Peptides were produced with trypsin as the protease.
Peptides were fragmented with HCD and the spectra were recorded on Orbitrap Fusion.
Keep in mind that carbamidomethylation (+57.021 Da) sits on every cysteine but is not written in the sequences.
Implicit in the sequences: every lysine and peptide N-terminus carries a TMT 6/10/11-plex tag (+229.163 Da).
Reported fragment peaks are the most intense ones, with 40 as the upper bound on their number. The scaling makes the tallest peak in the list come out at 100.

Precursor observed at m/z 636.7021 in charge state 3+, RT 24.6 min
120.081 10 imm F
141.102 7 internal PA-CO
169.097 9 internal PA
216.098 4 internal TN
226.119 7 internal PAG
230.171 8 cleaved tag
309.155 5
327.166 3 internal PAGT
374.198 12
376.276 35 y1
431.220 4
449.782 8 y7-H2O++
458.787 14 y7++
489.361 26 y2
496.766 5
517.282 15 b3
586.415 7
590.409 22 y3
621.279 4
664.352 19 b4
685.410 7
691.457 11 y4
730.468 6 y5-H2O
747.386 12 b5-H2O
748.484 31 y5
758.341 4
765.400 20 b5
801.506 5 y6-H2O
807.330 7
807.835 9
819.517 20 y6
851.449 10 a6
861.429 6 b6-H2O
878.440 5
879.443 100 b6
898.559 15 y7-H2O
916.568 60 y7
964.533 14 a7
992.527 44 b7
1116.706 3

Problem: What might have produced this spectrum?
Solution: EGTFTNLPAGTTIK, 0.99